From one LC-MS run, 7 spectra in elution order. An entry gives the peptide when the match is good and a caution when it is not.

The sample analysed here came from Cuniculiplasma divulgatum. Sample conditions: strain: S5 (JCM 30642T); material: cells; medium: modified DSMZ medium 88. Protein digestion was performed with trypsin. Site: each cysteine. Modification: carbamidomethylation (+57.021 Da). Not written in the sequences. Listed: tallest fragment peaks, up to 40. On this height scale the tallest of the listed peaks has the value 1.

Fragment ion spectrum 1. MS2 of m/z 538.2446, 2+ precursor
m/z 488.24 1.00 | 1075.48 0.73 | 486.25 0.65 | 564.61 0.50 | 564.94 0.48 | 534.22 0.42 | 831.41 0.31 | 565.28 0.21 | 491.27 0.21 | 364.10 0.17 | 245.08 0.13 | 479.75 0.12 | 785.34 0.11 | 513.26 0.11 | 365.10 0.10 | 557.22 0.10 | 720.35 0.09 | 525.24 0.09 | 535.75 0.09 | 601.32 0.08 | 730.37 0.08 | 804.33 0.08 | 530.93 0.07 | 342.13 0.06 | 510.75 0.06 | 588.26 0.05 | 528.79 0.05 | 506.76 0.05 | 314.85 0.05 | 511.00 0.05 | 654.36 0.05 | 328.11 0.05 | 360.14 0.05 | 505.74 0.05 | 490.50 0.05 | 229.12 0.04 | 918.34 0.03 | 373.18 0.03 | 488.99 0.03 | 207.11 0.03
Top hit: DETEIPEDK
Confidence in the match: 0.99
Interpreted peaks:
m/z 245.08: b2
m/z 328.11: b3-H2O
m/z 342.13: internal-PED
m/z 360.14: internal-ETE
m/z 373.18: y3-H2O
m/z 488.24: y4
m/z 588.26: b5
m/z 601.32: y5
m/z 730.37: y6
m/z 831.41: y7
m/z 1075.48: precursor

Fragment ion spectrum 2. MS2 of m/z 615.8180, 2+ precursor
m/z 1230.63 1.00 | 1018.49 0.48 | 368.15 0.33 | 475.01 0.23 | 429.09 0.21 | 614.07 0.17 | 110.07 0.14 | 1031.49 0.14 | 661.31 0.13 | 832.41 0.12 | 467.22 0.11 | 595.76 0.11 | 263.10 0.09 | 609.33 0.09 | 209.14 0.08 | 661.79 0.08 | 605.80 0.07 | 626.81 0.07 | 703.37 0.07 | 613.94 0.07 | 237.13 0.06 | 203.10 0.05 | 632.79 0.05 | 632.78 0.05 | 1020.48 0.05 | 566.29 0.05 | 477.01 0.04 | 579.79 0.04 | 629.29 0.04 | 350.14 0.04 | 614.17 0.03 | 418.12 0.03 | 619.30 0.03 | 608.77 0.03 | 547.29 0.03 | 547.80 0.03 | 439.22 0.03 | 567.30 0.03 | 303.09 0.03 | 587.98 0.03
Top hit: VLGEETGIQER
Confidence in the match: 0.90
Interpreted peaks:
m/z 566.29: y10(2+)
m/z 703.37: y6
m/z 832.41: y7
m/z 1018.49: y9
m/z 1230.63: precursor

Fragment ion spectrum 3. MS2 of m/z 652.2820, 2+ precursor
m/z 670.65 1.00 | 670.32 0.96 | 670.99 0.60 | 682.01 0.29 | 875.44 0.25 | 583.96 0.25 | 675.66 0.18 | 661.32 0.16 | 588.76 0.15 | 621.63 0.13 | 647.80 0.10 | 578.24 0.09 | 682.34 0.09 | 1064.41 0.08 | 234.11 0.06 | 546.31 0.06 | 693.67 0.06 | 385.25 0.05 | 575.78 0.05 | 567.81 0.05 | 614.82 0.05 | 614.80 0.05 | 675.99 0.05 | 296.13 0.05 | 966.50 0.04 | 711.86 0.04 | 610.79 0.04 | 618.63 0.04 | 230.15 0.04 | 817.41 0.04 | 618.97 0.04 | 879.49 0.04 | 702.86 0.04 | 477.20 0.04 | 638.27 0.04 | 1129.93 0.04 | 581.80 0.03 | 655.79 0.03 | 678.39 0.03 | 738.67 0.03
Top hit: FNSTEFTGGESQ
Confidence in the match: 0.90
Interpreted peaks:
m/z 234.11: y2
m/z 477.20: y5
m/z 578.24: y6

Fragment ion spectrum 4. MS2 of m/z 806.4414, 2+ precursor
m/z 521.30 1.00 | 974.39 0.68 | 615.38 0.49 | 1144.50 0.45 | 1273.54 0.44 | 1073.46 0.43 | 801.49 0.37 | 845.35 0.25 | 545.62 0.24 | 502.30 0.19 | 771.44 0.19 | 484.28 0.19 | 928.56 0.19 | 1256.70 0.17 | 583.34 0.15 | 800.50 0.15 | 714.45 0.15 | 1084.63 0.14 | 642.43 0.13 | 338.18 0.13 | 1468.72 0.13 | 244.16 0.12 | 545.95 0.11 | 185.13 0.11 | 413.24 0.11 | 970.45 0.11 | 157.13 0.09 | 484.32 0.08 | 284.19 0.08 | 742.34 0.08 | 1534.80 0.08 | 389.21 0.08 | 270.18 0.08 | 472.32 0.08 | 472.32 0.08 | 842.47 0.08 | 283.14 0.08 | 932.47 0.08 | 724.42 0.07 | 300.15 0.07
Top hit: VGGAAGDGVQSAGLIIAR
Confidence in the match: 0.90
Interpreted peaks:
m/z 338.18: b5-H2O
m/z 472.32: y4
m/z 642.43: y6
m/z 800.50: y8
m/z 928.56: y9
m/z 970.45: b12
m/z 1084.63: y11
m/z 1256.70: y13

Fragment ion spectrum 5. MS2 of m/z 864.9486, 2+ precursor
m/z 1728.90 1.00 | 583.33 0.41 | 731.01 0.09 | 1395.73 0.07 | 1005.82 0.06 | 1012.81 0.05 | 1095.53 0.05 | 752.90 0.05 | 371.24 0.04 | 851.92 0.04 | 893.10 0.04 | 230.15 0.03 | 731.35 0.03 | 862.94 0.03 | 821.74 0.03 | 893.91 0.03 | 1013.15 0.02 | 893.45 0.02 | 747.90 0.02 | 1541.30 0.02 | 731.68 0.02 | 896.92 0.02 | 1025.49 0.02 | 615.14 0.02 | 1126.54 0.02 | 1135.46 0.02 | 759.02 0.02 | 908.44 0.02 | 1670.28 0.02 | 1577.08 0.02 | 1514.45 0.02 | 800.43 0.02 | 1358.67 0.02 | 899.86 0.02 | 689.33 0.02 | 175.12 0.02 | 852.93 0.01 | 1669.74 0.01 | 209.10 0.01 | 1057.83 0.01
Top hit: SFVPELTDQQNVPVR
Confidence in the match: 0.90
Interpreted peaks:
m/z 175.12: y1
m/z 371.24: y3
m/z 747.90: y13(2+)
m/z 1358.67: b12
m/z 1395.73: y12
m/z 1728.90: precursor

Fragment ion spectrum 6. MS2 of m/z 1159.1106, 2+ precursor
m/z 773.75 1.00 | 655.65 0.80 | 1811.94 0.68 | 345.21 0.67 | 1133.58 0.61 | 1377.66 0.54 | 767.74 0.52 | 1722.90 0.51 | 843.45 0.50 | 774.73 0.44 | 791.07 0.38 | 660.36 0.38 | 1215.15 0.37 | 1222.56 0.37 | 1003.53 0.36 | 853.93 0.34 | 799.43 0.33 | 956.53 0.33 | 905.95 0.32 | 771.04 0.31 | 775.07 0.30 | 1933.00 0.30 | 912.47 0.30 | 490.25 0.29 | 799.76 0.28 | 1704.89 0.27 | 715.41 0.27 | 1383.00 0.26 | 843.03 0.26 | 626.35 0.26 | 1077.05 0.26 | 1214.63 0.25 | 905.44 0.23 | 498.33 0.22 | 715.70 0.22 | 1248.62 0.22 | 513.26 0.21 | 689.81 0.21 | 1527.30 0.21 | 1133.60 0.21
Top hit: IATIVLTEVEDPTQFGIVEDK
Confidence in the match: 0.90
Interpreted peaks:
m/z 490.25: y4
m/z 498.33: b5
m/z 660.36: y6
m/z 1133.58: y10
m/z 1248.62: y11
m/z 1377.66: y12

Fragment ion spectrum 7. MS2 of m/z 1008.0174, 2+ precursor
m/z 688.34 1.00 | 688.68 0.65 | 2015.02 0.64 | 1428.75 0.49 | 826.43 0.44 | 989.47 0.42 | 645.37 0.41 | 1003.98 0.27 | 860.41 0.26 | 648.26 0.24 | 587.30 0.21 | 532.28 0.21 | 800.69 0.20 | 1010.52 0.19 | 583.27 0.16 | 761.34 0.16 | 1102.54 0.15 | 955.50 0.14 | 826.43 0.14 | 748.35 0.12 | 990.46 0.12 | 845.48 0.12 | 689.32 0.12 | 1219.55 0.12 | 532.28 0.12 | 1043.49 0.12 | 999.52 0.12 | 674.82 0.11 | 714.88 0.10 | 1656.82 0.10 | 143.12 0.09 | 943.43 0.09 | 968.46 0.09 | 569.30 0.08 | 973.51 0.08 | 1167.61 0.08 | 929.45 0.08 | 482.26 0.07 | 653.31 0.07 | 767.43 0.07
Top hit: GLESLSPDEIESLIQQTR
Confidence in the match: 0.60
Interpreted peaks:
m/z 143.12: a2
m/z 482.26: b5-H2O
m/z 532.28: y4
m/z 569.30: b6-H2O
m/z 587.30: b6
m/z 645.37: y5
m/z 714.88: y12(2+)
m/z 845.48: y7
m/z 1428.75: y12
m/z 2015.02: precursor